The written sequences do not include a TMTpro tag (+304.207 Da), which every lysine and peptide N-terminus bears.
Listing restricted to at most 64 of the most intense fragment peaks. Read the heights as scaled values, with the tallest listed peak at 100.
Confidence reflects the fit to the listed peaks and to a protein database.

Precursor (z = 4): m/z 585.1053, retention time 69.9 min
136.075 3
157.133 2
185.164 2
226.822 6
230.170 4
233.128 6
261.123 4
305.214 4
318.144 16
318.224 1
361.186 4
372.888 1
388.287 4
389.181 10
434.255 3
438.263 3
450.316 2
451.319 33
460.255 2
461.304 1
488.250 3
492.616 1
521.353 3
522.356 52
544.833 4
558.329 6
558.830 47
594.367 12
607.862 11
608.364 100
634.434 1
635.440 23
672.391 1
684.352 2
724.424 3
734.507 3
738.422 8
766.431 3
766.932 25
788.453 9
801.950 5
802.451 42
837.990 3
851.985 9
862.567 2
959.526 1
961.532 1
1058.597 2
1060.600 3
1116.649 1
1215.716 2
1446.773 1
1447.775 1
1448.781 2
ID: ESYKVPYGAVLAK
Assignment confidence: 99%
Molecular formula: C91[13C]21H180N18[15N]6O28
Precursor mass error: -0.2 ppm
Measured neutral mass: 2336.392 Da
Order taken from the database: S2-Y3, P6-Y7
Fragment assignments: y1 (451.32) | y2 (522.36) | y3 (635.44) | y3++ (318.22) | y4 (734.51) | y6 (862.57) | b1 (434.26) | b3 (684.35) | b4 (1116.65) | b4++ (558.83) | b5 (1215.72) | b5++ (608.36) | b7++ (738.42) | b8++ (766.93) | b9++ (802.45) | b10++ (851.99) | int(PY-CO) (233.13) | int(PY) (261.12) | int(PYG) (318.14) | int(PYGA) (389.18) | int(PYGAV) (488.25) | imm(Y) (136.08) | whole tag (305.21)

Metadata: Peptides were produced with trypsin as the protease. Instrument used: Orbitrap Fusion Lumos.